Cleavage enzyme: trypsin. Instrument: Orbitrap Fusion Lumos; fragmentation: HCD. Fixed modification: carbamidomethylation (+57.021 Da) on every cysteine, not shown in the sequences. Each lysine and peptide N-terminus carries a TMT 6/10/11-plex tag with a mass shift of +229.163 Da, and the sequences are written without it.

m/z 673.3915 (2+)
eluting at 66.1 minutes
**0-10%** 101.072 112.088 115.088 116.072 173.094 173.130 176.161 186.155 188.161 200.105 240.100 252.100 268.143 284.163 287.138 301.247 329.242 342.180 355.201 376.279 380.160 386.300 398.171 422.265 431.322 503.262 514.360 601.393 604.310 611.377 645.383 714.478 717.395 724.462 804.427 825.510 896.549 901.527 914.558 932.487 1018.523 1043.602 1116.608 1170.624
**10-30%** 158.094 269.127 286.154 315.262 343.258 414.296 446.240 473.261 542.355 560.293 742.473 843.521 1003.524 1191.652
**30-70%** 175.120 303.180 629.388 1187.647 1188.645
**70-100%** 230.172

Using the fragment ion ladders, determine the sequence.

For the precursor at m/z 673.3915 in charge state 2+, the neutral mass is 1344.768 Da.

y ions, from the C-terminus, starting at water plus a proton (19.018):
y1 175.120: +156.102 = R
y2 303.180: +128.060 = Q
y4 503.262: +200.082 = perhaps A + E (order unknown)
y5 604.310: +101.048 = T
y6 717.395: +113.085 = L/I
y7 804.427: +87.032 = S
y8 932.487: +128.060 = Q
y9 1003.524: +71.037 = A
Going from the last y ion to the whole peptide (MH+): 342.25 = L/I with the terminal +229.16

b ladder, read from the N-terminal end, beginning with a proton (1.007):
b1 343.258: +342.251 = L/I with the terminal +229.16
b2 414.296: +71.038 = A
b3 542.355: +128.059 = Q
b4 629.388: +87.033 = S
b5 742.473: +113.085 = L/I
b6 843.521: +101.048 = T
b7 914.558: +71.037 = A
b8 1043.602: +129.044 = E
The gap from the last b ion to the whole peptide (MH+, less water) is 284.16, which corresponds to perhaps Q + R (order unknown)

LAQSITAEQR is the matched peptide, and its calculated mass is 1344.756 Da. The mass differences alone cannot distinguish L from I.

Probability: 0.99
Ion assignments:
101.072,Q immonium
112.088,R-NH3 immonium
158.094,y1-NH3
173.094,internal-TA
175.120,y1
200.105,internal-AQ
230.172,whole tag
269.127,internal-AQS-H2O
286.154,y2-NH3
287.138,internal-AQS
303.180,y2
315.262,a1
343.258,b1
386.300,a2
414.296,b2
503.262,y4
514.360,a3
542.355,b3
601.393,a4
604.310,y5
611.377,b4-H2O
629.388,b4
714.478,a5
717.395,y6
724.462,b5-H2O
742.473,b5
804.427,y7
825.510,b6-H2O
843.521,b6
896.549,b7-H2O
914.558,b7
932.487,y8
1003.524,y9
1043.602,b8